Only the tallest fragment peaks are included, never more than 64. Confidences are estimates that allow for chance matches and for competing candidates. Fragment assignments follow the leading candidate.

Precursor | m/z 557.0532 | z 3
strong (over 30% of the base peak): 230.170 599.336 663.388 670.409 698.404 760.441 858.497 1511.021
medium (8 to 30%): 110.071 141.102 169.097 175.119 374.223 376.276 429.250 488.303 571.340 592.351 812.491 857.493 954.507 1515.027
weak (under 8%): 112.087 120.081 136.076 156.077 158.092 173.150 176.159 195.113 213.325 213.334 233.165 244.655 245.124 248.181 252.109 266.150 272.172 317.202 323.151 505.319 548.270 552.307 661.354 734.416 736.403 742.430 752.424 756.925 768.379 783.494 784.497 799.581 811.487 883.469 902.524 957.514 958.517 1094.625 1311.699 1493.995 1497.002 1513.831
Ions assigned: 175.119 [y1 +R], 272.172 [y2 +P], 799.581 [b3 +[TMT6plex]-K[TMT6plex]IV], 158.092 [y1-NH3], 112.087 [imm(R-NH3)], 230.170 [tag ion]
First choice: [TMT6plex]-K[TMT6plex]IVQLK[TMT6plex]PR
Posterior probability: 0.90
Monoisotopic mass: 1668.1383 Da | Precursor mass error: -0.3 ppm | Matched intensity: 8% | Bond coverage: 3 of 7 | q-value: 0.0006 | Taxon: Homo sapiens | Residues the ladder does not order: K1-V3, Q4-K6

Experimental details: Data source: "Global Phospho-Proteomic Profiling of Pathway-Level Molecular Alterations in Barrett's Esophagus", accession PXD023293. Biological source: Homo sapiens. enzyme=trypsin. Spectrometer: Q Exactive HF-X. Note that fragments of known charge are reported as if singly charged.